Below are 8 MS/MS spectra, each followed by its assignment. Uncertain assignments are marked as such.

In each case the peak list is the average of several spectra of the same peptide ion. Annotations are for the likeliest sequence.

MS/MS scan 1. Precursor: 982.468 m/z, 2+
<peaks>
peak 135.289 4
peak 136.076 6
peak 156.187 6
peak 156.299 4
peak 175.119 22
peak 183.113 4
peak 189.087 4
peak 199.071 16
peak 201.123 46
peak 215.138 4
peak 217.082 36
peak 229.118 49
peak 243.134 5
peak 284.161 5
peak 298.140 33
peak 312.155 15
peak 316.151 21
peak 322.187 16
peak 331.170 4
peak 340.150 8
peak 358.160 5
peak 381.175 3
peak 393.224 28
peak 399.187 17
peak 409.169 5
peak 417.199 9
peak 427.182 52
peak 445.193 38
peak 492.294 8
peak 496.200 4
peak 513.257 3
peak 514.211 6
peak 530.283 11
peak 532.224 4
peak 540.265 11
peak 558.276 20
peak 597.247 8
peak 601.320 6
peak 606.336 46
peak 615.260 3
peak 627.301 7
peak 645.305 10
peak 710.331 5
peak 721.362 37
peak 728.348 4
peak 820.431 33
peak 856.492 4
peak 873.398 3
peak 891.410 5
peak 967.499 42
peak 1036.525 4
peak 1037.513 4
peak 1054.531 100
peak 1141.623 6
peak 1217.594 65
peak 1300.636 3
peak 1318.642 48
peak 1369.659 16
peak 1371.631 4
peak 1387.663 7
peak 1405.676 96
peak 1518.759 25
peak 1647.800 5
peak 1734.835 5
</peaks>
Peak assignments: 175.119 -> y1, 322.187 -> y2, 393.224 -> y3, 492.294 -> y4, 229.118 -> b2, 316.151 -> b3, 445.193 -> b4, 558.276 -> b5, 645.305 -> b6, 1037.513 -> y9-H2O, 298.140 -> b3-H2O, 427.182 -> b4-H2O, 540.265 -> b5-H2O, 627.301 -> b6-H2O, 728.348 -> b7-H2O, 891.410 -> b8-H2O, 201.123 -> a2, 417.199 -> a4, 530.283 -> a5, 136.076 -> imm. Y
Top hit: DLSELSTYSFVDN[+0.9840]VAFR (0.99)
Bond coverage: 9 of 16; Order not shown by the fragments: D1-L2, T7-N13

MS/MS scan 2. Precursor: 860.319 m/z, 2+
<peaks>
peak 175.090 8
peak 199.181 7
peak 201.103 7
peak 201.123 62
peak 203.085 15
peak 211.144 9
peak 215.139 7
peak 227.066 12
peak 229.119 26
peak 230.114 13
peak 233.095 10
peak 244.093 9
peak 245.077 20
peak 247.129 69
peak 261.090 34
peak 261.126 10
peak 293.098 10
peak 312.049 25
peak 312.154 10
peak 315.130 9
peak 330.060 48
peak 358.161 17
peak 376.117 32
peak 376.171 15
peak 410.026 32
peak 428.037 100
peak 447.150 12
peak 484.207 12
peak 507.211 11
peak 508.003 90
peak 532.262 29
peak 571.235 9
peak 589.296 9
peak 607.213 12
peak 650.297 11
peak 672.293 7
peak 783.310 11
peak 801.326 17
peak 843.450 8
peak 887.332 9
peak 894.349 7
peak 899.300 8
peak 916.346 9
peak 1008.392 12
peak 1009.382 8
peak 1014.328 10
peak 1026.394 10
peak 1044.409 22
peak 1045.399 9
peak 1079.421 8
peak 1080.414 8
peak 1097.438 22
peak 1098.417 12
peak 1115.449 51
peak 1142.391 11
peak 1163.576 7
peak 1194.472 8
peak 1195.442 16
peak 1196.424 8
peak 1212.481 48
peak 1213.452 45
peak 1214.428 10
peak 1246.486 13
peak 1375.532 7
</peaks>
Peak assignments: 247.129 -> y2, 376.171 -> y3, 507.211 -> y4, 229.119 -> b2, 899.300 -> b8, 1014.328 -> b9, 1142.391 -> b10, 358.161 -> y3-H2O, 484.207 -> b5-H2O, 571.235 -> b6-H3PO4, 801.326 -> b8-H3PO4, 916.346 -> b9-H3PO4, 1044.409 -> b10-H3PO4, 1115.449 -> b11-H3PO4, 1246.486 -> b12-H3PO4, 1375.532 -> b13-H3PO4, 201.123 -> a2, 315.130 -> internal DQA, 376.117 -> internal MED, 447.150 -> internal AMED, 1045.399 -> b10-H3PO4 isotope
Top hit: DIGSES[+79.9663]TEDQAMEDI (0.50) / DIGS[+79.9663]ESTEDQAMEDI (0.35) / DIGSEST[+79.9663]EDQAMEDI (0.15)

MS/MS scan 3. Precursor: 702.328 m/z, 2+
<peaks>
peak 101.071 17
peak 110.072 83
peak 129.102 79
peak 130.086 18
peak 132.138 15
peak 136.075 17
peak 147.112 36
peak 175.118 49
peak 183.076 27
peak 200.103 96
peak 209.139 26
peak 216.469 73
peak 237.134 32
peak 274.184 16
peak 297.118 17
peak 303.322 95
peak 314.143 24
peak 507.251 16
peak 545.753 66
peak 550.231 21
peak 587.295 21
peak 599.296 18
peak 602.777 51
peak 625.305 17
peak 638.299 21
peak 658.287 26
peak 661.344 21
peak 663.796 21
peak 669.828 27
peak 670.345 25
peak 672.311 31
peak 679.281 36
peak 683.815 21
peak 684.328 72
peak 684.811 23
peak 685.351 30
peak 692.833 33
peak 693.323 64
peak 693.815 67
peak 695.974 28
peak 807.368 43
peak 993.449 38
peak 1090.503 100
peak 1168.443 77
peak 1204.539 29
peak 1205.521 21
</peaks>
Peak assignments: 175.118 -> y1, 550.231 -> y4, 679.281 -> y5, 807.368 -> y6, 993.449 -> y7, 1090.503 -> y8, 545.753 -> y8^2+, 1204.539 -> y9, 602.777 -> y9^2+, 200.103 -> b2, 314.143 -> b3, 658.287 -> y10-NH3^2+, 183.076 -> b2-NH3, 297.118 -> b3-NH3, 693.323 -> precursor-H2O^2+, 693.815 -> precursor-NH3^2+, 101.071 -> imm. Q
Top hit: AQNPWKEC[+57.0215]NTR (0.99)
Bond coverage: 7 of 10; Order not shown by the fragments: A1-Q2, C8-T10

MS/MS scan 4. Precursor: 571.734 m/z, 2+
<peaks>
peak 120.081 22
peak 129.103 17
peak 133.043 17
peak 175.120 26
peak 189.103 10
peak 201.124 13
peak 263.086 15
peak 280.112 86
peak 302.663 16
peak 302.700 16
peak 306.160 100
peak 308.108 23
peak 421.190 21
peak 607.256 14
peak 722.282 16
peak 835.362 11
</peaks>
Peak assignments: 175.120 -> y1, 306.160 -> y2, 835.362 -> y7, 308.108 -> b2, 421.190 -> b3, 607.256 -> b5, 722.282 -> b6, 133.043 -> a1, 280.112 -> a2, 120.081 -> imm. F
Top hit: C[+57.0215]FIDADN[+0.9840]MR (0.99)
Bond coverage: 6 of 8; Order not shown by the fragments: C1-F2, D4-A5

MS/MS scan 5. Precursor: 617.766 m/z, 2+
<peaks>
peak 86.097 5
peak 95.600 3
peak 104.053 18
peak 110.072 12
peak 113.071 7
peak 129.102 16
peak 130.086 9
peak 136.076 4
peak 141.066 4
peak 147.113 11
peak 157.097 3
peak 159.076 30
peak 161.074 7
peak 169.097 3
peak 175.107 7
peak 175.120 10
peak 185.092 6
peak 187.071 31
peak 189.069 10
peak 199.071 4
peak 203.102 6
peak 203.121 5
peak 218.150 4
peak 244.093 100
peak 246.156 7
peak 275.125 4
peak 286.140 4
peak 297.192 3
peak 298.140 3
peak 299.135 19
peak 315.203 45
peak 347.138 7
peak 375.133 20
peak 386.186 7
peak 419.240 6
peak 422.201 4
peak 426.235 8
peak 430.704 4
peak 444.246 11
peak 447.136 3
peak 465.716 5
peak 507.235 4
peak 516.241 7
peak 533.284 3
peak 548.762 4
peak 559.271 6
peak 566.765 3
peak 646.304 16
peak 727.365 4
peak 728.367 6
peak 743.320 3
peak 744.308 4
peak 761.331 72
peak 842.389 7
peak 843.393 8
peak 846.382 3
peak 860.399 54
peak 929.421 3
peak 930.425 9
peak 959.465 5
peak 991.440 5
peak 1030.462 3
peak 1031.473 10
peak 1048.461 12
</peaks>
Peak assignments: 147.113 -> y1, 218.150 -> y2, 315.203 -> y3, 444.246 -> y4, 559.271 -> y5, 646.304 -> y6, 761.331 -> y7, 860.399 -> y8, 430.704 -> y8^2+, 991.440 -> y9, 1048.461 -> y10, 187.071 -> b2, 244.093 -> b3, 375.133 -> b4, 129.102 -> y1-H2O, 130.086 -> y1-NH3, 297.192 -> y3-H2O, 426.235 -> y4-H2O, 743.320 -> y7-H2O, 744.308 -> y7-NH3, 842.389 -> y8-H2O, 159.076 -> a2, 347.138 -> a4, 161.074 -> internal GM-CO, 169.097 -> internal PA, 189.069 -> internal GM, 298.140 -> internal EPA, 447.136 -> internal N[+0.9840]SDE, 104.053 -> imm. M
Top hit: DAGMVN[+0.9840]SDEPAK (0.99)
Bond coverage: 10 of 11; Order not shown by the fragments: D1-A2

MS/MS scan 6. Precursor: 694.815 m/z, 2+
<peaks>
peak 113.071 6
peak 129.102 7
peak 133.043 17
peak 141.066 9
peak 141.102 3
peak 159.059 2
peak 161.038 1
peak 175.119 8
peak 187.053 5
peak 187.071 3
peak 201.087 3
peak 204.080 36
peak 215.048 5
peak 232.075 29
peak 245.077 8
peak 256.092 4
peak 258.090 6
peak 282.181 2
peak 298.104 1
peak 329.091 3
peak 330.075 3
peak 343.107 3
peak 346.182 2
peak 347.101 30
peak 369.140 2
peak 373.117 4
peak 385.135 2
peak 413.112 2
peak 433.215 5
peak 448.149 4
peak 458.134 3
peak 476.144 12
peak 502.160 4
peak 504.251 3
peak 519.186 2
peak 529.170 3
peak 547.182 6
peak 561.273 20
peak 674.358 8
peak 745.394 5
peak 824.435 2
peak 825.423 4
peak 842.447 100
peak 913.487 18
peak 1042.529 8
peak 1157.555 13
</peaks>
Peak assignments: 175.119 -> y1, 346.182 -> y3, 433.215 -> y4, 504.251 -> y5, 561.273 -> y6, 674.358 -> y7, 745.394 -> y8, 842.447 -> y9, 913.487 -> y10, 1042.529 -> y11, 1157.555 -> y12, 232.075 -> b2, 347.101 -> b3, 476.144 -> b4, 547.182 -> b5, 824.435 -> y9-H2O, 825.423 -> y9-NH3, 329.091 -> b3-H2O, 458.134 -> b4-H2O, 529.170 -> b5-H2O, 133.043 -> a1, 204.080 -> a2, 448.149 -> a4, 519.186 -> a5, 187.071 -> internal AD, 201.087 -> internal EA, 245.077 -> internal DE, 282.181 -> internal PAL
Top hit: C[+57.0215]ADEAPALGASGNR (0.99)
Bond coverage: 11 of 13; Order not shown by the fragments: C1-A2, G12-N13

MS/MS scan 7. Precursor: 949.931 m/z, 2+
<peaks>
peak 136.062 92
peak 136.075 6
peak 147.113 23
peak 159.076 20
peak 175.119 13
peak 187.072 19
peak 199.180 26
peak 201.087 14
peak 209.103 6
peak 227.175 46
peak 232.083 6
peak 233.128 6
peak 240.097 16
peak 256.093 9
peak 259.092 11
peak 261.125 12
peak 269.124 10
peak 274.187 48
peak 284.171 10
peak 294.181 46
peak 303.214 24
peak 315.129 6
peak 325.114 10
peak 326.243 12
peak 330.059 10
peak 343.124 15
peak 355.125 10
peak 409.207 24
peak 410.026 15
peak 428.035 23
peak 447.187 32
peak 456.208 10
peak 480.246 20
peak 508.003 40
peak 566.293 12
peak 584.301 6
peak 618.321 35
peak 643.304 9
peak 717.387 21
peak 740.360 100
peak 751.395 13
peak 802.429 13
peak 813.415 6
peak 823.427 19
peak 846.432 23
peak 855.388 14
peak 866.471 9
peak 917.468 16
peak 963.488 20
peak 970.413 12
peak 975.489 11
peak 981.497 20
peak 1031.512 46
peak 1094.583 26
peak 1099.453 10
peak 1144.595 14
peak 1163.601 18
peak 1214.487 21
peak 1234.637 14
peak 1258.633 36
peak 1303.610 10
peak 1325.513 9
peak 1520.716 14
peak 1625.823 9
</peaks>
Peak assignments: 175.119 -> y1, 274.187 -> y2, 618.321 -> y6, 717.387 -> y7, 846.432 -> y8, 917.468 -> y9, 1031.512 -> y10, 1144.595 -> y11, 1258.633 -> y12
Top hit: C[+39.9949]EPN[+0.9840]GVNINAEVGATDVR (0.99)
Bond coverage: 9 of 17; Order not shown by the fragments: C1-V6, G13-D16

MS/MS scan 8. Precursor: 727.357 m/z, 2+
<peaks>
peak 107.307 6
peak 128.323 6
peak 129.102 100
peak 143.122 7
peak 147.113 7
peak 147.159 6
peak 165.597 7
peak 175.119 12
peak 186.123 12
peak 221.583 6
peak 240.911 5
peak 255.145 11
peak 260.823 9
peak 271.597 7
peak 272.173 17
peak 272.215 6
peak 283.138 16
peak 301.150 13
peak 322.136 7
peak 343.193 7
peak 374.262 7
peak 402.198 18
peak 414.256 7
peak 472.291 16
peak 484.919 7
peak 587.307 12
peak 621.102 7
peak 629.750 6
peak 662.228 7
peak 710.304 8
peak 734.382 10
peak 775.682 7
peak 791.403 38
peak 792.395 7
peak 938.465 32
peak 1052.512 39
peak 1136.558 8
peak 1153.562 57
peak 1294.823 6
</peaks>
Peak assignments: 175.119 -> y1, 272.173 -> y2, 472.291 -> y4, 587.307 -> y5, 734.382 -> y6, 791.403 -> y7, 938.465 -> y8, 1052.512 -> y9, 1153.562 -> y10, 301.150 -> b3, 402.198 -> b4, 255.145 -> y2-NH3, 283.138 -> b3-H2O, 186.123 -> internal GK, 792.395 -> y7 isotope
Top hit: DGKTNFGFDTVPR (0.99)
Bond coverage: 9 of 12; Order not shown by the fragments: D1-K3, T10-V11

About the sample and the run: Species of origin: Escherichia coli. Note that fragmentation was by HCD.